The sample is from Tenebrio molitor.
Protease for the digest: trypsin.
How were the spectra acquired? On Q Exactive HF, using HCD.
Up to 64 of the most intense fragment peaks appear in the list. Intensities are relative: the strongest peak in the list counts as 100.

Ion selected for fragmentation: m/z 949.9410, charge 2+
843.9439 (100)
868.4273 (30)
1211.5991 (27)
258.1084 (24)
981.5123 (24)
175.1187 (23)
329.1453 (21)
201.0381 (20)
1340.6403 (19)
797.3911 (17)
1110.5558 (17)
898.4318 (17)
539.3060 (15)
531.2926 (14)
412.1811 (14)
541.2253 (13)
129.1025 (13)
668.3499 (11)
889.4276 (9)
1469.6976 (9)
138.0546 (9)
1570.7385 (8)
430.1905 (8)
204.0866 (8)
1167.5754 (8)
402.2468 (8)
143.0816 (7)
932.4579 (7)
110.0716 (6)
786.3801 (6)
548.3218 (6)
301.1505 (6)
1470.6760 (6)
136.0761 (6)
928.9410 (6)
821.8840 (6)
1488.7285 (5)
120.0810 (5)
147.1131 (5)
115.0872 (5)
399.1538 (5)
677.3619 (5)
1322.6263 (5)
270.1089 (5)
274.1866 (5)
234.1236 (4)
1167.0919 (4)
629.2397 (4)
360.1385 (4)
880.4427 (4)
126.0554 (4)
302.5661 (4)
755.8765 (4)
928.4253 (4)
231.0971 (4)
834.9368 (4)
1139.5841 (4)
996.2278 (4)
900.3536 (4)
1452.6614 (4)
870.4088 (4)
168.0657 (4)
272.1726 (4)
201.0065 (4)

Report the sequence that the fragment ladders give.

The precursor, m/z 949.9410 with charge state 2+, has neutral mass 1897.867 Da.

In the y series, reading runs from the C-terminus and begins at water plus a proton (19.018):
y1 175.1187: +156.1009 = R
y2 274.1866: +99.0679 = V
y3 402.2468: +128.0602 = Q
y4 539.3060: +137.0592 = H
y5 668.3499: +129.0439 = E
y6 797.3911: +129.0412 = E
y7 868.4273: +71.0362 = A
y8 981.5123: +113.0850 = L/I
y9 1110.5558: +129.0435 = E
y10 1211.5991: +101.0433 = T
y11 1340.6403: +129.0412 = E
y12 1469.6976: +129.0573 = E
y13 1570.7385: +101.0409 = T
Delta mass, final y ion to intact peptide (MH+): 328.14 = a gap of unknown composition

b ladder as read from the N-terminus, with a proton (1.007) as the base:
b 143.0816: +142.0743 = a mass that would fit A + A
b 258.1084: +115.0268 = D
b 329.1453: +71.0369 = A
b 430.1905: +101.0452 = T

Together the steps give {142.0743}DATEETELAEEHQVR, with each open stretch written as its mass. Read L as L or I.

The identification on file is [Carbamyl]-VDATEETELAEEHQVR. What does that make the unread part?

The gap of 142.0743 is [Carbamyl]-V, calculated 142.074.
Calculated mass 1897.865 Da; observed 1897.867 Da.

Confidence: 90%
Annotation: 175.1187 -> y1, 274.1866 -> y2, 402.2468 -> y3, 539.3060 -> y4, 668.3499 -> y5, 797.3911 -> y6, 868.4273 -> y7, 981.5123 -> y8, 1110.5558 -> y9, 1211.5991 -> y10, 1340.6403 -> y11, 1469.6976 -> y12, 1570.7385 -> y13, 143.0816 -> b1, 258.1084 -> b2, 329.1453 -> b3, 430.1905 -> b4, 1322.6263 -> y11-H2O, 1452.6614 -> y12-NH3, 412.1811 -> b4-H2O, 541.2253 -> b5-H2O, 900.3536 -> b8-H2O, 115.0872 -> a1, 301.1505 -> a3, 231.0971 -> int TE, 360.1385 -> int TEE, 110.0716 -> immonium H